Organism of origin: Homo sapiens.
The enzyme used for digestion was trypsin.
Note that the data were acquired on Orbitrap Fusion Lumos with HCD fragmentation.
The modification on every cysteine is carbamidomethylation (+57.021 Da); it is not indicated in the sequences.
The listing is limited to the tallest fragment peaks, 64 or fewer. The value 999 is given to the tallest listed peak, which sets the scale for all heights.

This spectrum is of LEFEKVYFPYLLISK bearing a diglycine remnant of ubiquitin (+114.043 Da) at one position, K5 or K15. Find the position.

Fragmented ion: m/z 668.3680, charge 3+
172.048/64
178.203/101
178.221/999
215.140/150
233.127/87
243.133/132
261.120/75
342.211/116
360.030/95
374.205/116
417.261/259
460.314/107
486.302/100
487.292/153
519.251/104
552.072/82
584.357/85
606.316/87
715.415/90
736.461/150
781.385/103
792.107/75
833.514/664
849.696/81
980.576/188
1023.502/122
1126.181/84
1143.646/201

Answer: K5 (LEFEK(gg)VYFPYLLISK). Looking at y7++ at 417.261, y7 at 833.514 and y9 at 1143.646, the match is with K5, not with K15.

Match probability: 0.99
Peak assignments: 215.140: a2; 243.133: b2; 342.211: int(K(gg)V); 374.205: int(PYL); 417.261: y7++; 460.314: y4; 487.292: int(PYLL); 736.461: y6; 833.514: y7; 980.576: y8; 1143.646: y9